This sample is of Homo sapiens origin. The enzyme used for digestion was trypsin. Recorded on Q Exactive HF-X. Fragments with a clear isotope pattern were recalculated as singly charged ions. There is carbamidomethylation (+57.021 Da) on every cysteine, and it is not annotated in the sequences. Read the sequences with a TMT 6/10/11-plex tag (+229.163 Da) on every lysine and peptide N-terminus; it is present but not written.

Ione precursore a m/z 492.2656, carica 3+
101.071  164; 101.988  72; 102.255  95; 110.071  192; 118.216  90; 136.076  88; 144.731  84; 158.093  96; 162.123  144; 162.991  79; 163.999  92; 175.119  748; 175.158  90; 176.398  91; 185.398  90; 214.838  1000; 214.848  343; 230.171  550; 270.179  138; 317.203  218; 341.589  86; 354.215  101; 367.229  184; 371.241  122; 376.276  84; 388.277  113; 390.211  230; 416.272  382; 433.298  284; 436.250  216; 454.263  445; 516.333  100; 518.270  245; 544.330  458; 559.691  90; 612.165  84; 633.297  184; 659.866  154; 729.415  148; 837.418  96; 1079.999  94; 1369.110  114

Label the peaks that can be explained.
y1 (175.119), y3 (390.211), y4 (518.270), y5 (633.297), b1 (317.203), b2 (416.272), b3 (544.330), b5 (729.415), y1-NH3 (158.093), a2 (388.277), a3 (516.333), immonium Q (101.071), whole tag (230.171)

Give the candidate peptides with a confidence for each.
{"SVQANLDQSQR": 0.99}